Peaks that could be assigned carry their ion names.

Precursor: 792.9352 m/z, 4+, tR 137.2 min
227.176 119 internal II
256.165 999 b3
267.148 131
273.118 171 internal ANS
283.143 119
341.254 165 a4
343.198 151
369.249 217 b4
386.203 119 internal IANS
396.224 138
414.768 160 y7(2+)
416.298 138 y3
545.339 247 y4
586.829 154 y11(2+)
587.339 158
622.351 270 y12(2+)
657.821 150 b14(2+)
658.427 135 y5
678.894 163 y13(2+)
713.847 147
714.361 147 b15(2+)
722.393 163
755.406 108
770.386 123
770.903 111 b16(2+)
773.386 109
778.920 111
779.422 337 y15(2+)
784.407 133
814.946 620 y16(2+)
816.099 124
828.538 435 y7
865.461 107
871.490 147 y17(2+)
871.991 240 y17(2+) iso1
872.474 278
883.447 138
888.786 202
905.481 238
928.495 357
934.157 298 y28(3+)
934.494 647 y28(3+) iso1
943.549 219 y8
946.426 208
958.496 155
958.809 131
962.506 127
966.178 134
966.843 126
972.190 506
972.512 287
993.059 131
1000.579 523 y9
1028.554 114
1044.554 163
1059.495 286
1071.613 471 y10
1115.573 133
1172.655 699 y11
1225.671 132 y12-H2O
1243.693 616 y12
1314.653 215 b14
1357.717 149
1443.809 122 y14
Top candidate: AAIISAEGDSKAAELIANSLATAGDGLIELRK [99%]
PTMs: none
Chemical formula: C136H234N38O48
Matched intensity: 62%
Bond coverage: 17 of 31
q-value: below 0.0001
Measured neutral mass: 3167.712 Da

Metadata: The study's record names Homo sapiens and Mus musculus. Proteins were proteolysed with trypsin. Data acquired on Q Exactive.